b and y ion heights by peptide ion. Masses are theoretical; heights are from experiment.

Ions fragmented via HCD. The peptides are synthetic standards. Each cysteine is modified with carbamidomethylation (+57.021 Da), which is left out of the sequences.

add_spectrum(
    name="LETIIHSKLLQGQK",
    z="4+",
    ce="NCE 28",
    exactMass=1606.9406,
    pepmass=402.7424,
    msms={519.806: (100, "y9(2+)"), 576.348: (90, "y10(2+)"), 455.945: (37, "y12(3+)"), 451.277: (26, "y8(2+)"), 573.336: (26, "y5"), 632.890: (26, "y11(2+)"), 332.193: (21, "y3"), 901.547: (21, "y8"), 460.251: (20, "y4"), 243.134: (19, "b2"), 147.113: (18, "y1"), 686.420: (17, "y6"), 384.568: (15, "y10(3+)"), 346.873: (12, "y9(3+)"), 683.414: (11, "y12(2+)"), 422.263: (8, "y11(3+)"), 487.952: (6, "b13(3+)"), 814.515: (6, "y7"), 344.182: (5, "b3"), 498.959: (4, "y13(3+)"), 275.171: (2, "y2"), 343.713: (2, "y6(2+)"), 407.761: (2, "y7(2+)"), 1038.605: (2, "y9"), 287.171: (1, "y5(2+)"), 457.266: (1, "b4"), 570.350: (1, "b5"), 707.409: (1, "b6")}
)

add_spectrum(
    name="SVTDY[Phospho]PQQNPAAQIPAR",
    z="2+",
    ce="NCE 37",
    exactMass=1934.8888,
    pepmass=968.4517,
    msms={343.209: (100, "y3"), 823.478: (100, "y8"), 175.119: (81, "y1"), 1290.691: (67, "y12"), 187.108: (30, "b2"), 456.293: (26, "y4"), 1065.580: (21, "y10"), 655.389: (20, "y6"), 584.352: (17, "y5"), 403.182: (8, "b4"), 726.426: (7, "y7"), 246.156: (6, "y2"), 646.212: (6, "b5"), 288.155: (5, "b3"), 645.849: (4, "y12(2+)"), 1193.639: (4, "y11")}
)

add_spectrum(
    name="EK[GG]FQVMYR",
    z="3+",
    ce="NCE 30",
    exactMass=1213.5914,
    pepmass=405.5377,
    msms={469.223: (100, "y3"), 338.182: (49, "y2"), 568.291: (48, "y4"), 175.119: (28, "y1"), 372.188: (11, "b2"), 519.256: (8, "b3"), 696.350: (7, "y5"), 843.418: (6, "y6"), 647.315: (4, "b4"), 235.115: (3, "y3(2+)"), 746.383: (2, "b5")}
)

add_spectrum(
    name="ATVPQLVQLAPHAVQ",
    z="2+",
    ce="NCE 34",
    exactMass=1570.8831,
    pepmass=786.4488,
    msms={551.294: (100, "y5"), 1300.737: (40, "y12"), 147.076: (28, "y1"), 622.331: (28, "y6"), 962.542: (27, "y9"), 650.872: (25, "y12(2+)"), 1075.626: (22, "y10"), 173.092: (21, "b2"), 863.473: (19, "y8"), 454.241: (18, "y4"), 735.415: (12, "y7"), 1203.684: (5, "y11"), 610.356: (4, "b6"), 246.145: (3, "y2"), 369.213: (3, "b4"), 628.362: (3, "b12(2+)"), 317.182: (2, "y3"), 497.272: (2, "b5"), 1326.753: (2, "b13"), 272.160: (1, "b3")}
)

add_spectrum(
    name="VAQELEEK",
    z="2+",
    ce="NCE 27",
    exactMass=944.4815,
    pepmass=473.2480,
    msms={846.420: (100, "y7"), 775.383: (94, "y6"), 171.113: (66, "b2"), 647.325: (58, "y5"), 388.195: (28, "y6(2+)"), 518.282: (27, "y4"), 276.155: (21, "y2"), 405.198: (21, "y3"), 299.171: (13, "b3"), 147.113: (12, "y1"), 423.714: (11, "y7(2+)"), 428.214: (6, "b4"), 670.341: (3, "b6"), 259.645: (2, "y4(2+)"), 541.298: (2, "b5")}
)

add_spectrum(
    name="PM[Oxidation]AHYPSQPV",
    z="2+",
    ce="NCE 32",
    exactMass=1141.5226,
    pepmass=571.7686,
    msms={215.139: (100, "y2"), 616.255: (32, "b5"), 928.398: (24, "b8"), 453.191: (14, "b4"), 464.703: (5, "b8(2+)"), 316.133: (4, "b3"), 400.673: (4, "b7(2+)"), 800.340: (4, "b7"), 245.095: (3, "b2"), 118.086: (2, "y1"), 308.631: (2, "b5(2+)"), 357.157: (2, "b6(2+)"), 527.282: (2, "y5"), 713.308: (2, "b6")}
)

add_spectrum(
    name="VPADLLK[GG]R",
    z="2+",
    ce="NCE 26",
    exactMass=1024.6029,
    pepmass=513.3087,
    msms={463.775: (100, "y7(2+)"), 829.489: (14, "y6"), 758.452: (8, "y5"), 926.542: (6, "y7"), 197.128: (5, "b2"), 530.341: (5, "y3"), 643.425: (4, "y4"), 417.257: (3, "y2"), 175.119: (2, "y1"), 268.166: (2, "b3"), 383.193: (2, "b4"), 496.277: (1, "b5")}
)

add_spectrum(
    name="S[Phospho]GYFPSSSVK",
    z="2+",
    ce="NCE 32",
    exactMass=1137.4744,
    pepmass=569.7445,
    msms={751.398: (100, "y7"), 604.330: (88, "y6"), 388.090: (34, "b3"), 147.113: (14, "y1"), 507.277: (8, "y5"), 376.203: (6, "y7(2+)"), 420.245: (6, "y4"), 302.669: (5, "y6(2+)"), 246.181: (4, "y2"), 333.213: (3, "y3"), 914.462: (3, "y8"), 225.027: (2, "b2")}
)